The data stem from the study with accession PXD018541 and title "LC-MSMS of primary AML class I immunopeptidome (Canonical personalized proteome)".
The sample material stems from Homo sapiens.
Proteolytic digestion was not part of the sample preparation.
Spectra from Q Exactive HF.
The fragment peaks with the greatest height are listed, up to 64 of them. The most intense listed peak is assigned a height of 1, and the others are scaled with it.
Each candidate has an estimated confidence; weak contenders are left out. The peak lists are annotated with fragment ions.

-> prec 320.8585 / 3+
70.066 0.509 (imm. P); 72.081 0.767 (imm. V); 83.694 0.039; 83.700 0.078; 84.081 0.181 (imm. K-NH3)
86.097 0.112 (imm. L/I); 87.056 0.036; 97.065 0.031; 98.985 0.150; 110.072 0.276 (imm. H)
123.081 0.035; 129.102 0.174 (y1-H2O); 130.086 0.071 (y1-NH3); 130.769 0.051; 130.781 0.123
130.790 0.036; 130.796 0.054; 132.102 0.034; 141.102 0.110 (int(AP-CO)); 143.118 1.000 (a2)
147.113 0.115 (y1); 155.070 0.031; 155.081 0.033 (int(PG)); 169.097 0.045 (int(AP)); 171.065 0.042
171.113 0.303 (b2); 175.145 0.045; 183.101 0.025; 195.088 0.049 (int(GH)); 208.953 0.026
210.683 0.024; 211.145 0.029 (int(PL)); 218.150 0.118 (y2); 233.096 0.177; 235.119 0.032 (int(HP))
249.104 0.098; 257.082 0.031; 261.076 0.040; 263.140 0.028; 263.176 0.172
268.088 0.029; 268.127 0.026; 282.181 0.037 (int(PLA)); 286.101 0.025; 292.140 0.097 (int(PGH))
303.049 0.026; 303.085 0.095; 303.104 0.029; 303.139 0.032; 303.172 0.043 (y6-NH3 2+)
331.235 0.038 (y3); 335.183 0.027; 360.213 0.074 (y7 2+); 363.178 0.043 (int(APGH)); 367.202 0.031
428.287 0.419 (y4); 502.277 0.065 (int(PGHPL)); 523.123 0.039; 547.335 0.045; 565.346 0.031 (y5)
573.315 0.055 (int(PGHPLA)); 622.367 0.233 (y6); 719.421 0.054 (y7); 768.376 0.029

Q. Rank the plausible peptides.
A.
1) AVAPGHPLAK [confident]

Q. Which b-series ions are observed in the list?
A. b2.

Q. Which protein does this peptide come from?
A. Choline/ethanolamine transporter FLVCR1 (FLVCR1, Q9Y5Y0), residues 11 to 20.